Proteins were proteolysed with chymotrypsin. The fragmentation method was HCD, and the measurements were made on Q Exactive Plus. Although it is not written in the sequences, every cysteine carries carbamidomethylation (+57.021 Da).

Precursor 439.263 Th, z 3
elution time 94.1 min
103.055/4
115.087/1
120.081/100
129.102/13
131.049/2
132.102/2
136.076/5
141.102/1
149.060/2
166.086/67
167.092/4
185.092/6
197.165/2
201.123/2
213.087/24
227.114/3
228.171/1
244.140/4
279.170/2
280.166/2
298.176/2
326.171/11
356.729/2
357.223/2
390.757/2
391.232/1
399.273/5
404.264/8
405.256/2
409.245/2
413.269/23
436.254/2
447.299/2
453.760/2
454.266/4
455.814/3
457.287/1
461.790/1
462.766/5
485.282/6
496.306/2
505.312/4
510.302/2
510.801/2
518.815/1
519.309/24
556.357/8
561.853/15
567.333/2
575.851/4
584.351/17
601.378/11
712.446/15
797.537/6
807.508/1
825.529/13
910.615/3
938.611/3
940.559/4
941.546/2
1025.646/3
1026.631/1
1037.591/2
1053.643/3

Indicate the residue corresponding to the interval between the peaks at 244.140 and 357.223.
With a residue mass of 113.084, leucine or isoleucine (L/I) matches the gap of 113.083.

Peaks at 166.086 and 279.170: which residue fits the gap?
The match is leucine or isoleucine (L/I): gap 113.084, residue mass 113.084.

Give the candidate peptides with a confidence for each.
SRLQVKIPDLF
Conf.: high
Other contenders: nothing close

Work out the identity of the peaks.
120.08 → Imm-F
166.09 → y(1)
519.31 → b(9)++
213.09 → int(PD)
413.27 → b(7)++
584.35 → b(5)
712.45 → b(6)
825.53 → b(7)
326.17 → int(IPD)
404.26 → b(7)-H2O++
556.36 → a(5)
797.54 → a(7)
485.28 → b(4)
185.09 → int(PD-CO)
454.27 → int(KIPD)
167.09 → y(1) isotope
244.14 → b(2)
575.85 → b(10)++
227.11 → b(2)-NH3
356.73 → b(6)++
279.17 → y(2)
357.22 → b(3)
510.80 → b(9)-NH3++
941.55 → y(8)-H2O
510.30 → b(9)-H2O++
228.17 → int(VK)
457.29 → a(4)
461.79 → b(8)++

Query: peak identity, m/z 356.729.
The annotation at m/z 356.729 is b(6)++, which stands for the first 6 residues (SRLQVK), charge 2+.

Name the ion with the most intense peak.
It is Imm-F at m/z 120.081: the immonium ion of phenylalanine.